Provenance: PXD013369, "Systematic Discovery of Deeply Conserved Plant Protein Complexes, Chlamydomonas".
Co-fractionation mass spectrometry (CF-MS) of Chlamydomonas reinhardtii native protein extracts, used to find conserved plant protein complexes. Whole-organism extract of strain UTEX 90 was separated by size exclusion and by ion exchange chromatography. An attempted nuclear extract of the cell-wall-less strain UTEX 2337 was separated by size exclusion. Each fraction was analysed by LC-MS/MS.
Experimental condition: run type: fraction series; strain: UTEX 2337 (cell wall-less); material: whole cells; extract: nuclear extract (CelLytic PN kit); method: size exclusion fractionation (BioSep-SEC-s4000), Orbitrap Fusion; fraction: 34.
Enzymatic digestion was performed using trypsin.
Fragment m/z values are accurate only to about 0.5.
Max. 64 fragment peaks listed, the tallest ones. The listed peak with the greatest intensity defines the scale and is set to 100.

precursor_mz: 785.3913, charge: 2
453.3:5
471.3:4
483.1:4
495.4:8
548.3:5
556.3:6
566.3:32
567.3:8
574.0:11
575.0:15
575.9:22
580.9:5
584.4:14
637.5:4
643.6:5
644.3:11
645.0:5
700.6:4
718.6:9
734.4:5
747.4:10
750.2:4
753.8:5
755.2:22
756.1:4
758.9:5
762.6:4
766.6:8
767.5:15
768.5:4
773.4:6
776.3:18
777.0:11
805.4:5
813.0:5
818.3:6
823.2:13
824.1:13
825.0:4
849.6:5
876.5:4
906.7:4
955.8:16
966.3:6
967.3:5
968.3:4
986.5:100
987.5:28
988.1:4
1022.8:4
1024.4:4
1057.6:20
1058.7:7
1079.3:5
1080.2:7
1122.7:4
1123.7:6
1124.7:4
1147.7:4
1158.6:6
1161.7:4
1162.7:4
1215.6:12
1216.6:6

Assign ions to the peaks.
y(9) at 747.4 | y(10) at 818.3 | y(12) at 986.5 | y(13) at 1057.6 | y(14) at 1158.6 | y(15) at 1215.6 | b(7) at 584.4 | b(6)-18 at 495.4 | b(7)-18 at 566.3 | b(9)-18 at 734.4 | a(7) at 556.3 | p-18^2 at 776.3 | y(12) isotope at 987.5 | y(13) isotope at 1058.7 | y(15) isotope at 1216.6

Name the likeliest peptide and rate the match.
LGLAGTAPAAGDDGAAGGK, almost certain, 99%

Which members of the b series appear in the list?
b7.

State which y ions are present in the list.
y9, y10, y12, y13, y14 and y15.